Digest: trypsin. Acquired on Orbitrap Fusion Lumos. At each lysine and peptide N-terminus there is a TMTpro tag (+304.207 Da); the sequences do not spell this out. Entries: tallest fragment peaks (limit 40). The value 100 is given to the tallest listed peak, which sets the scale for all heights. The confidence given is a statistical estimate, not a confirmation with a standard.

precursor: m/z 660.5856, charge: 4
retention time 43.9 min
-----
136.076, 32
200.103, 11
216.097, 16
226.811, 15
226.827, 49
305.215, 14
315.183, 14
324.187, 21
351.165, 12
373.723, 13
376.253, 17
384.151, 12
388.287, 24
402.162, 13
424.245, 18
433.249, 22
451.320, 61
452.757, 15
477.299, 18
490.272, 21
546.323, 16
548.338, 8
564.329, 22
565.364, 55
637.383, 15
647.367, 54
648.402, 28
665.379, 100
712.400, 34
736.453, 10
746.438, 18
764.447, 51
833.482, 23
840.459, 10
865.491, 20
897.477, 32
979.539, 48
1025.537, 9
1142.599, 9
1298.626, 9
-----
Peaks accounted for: imm Y (136.076) | AQ internal (200.103) | QS internal (216.097) | whole tag (305.215) | b1 (376.253) | AQSD internal (402.162) | y1 (451.320) | b2 (477.299) | b3-H2O (546.323) | y2-NH3 (548.338) | b3 (564.329) | y2 (565.364) | a4 (637.383) | b4-H2O (647.367) | y3-CH4SO (648.402) | b4 (665.379) | y3 (712.400) | a5 (736.453) | b5-H2O (746.438) | b5 (764.447) | y5-CH4SO (833.482) | y4 (840.459) | b6 (865.491) | y5 (897.477) | b8 (979.539) | y6 (1025.537) | b9 (1142.599) | y9 (1298.626)
Best match: ATSTVTGGYAQSDAQGQM(ox)NK 0.99
Modified residues: oxidation on M18 | Matched intensity: 76% | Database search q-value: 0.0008 | Precursor neutral mass: 2638.313 Da | Termini: one end was not made by the enzyme | Residues whose order the peaks leave open: A10-Q11, S12-A14